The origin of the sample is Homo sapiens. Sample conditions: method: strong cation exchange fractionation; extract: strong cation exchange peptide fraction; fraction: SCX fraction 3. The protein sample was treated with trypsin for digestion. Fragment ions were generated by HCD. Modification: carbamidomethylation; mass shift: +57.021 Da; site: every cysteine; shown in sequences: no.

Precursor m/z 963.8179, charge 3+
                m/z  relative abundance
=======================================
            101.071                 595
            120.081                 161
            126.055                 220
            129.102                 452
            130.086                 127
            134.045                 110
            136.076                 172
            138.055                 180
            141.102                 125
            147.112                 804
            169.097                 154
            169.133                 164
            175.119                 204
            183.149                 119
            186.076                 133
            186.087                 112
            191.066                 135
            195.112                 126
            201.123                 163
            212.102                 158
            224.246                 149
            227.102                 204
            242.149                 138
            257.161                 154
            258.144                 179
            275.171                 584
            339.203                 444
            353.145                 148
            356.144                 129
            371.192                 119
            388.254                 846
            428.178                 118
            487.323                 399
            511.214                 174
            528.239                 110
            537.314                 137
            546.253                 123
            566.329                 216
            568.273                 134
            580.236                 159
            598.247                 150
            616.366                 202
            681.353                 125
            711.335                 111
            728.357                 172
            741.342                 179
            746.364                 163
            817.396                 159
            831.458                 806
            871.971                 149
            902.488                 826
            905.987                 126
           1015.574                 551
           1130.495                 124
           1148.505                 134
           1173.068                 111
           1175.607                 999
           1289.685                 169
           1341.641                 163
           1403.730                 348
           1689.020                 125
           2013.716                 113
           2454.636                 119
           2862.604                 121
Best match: QSQTTSIASEDPLQNLCLASQEVLQK selected as M+1 (fairly high)
Formula: C120H202N34O46S
Calculated mass: 2887.4233 Da
Matched intensity: 63%
Bond coverage: 13 of 25
Organism: Homo sapiens
Neutral mass: 2888.432 Da (M+1 peak)
Order not shown by the fragments: Q1-T5, S6-I7, S9-D11, P12-L16, S20-Q21
Matched peaks: 101.071 a1, 129.102 y1-H2O, 130.086 y1-NH3, 147.112 y1, 201.123 int. SI, 242.149 int. LQ, 257.161 y2-H2O, 258.144 y2-NH3, 275.171 y2, 339.203 int. PLQ, 388.254 y3, 428.178 b4-NH3, 487.323 y4, 528.239 b5-H2O, 546.253 b5, 566.329 int. PLQNL, 616.366 y5, 728.357 b7-H2O, 746.364 b7, 817.396 b8, 831.458 y7, 902.488 y8, 1015.574 y9, 1130.495 b11-H2O, 1148.505 b11, 1175.607 y10